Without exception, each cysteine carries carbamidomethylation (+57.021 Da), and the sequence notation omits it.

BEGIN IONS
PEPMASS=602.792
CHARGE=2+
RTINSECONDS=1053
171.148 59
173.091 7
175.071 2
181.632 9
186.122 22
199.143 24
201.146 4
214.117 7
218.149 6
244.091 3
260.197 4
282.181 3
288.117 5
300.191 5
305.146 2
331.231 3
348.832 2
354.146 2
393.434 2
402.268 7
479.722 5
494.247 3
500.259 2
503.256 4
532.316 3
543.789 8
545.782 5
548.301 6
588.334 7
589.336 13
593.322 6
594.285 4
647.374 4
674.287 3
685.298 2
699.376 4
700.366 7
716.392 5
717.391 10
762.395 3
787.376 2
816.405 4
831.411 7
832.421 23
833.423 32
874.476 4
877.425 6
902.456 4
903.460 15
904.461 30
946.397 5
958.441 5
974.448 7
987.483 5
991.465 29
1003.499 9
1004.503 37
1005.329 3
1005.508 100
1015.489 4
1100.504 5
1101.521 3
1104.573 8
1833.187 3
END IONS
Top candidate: NVNDDVSSNLK - probable, 95%
PTMs: none
Share of listed intensity explained: 15%
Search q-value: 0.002
From protein: Bromodomain-containing factor 1 (BDF1, P35817)
Organism: Saccharomyces cerevisiae
Cleavage: one end was not made by the enzyme
Fragment matches: y9 = 991.465; a2 = 186.122; y9-NH3 = 974.448; b2 = 214.117; y5 = 548.301; y8 = 877.425; y10++ = 545.782; prec-NH3++ = 594.285; y2 = 260.197; y6 = 647.374; y7 = 762.395

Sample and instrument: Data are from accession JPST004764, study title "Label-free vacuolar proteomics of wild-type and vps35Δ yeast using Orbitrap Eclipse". The biological source of the sample is Saccharomyces cerevisiae. The protein sample was treated with trypsin for digestion. The peptide ions were fragmented by HCD; the mass spectrometer was Orbitrap Eclipse.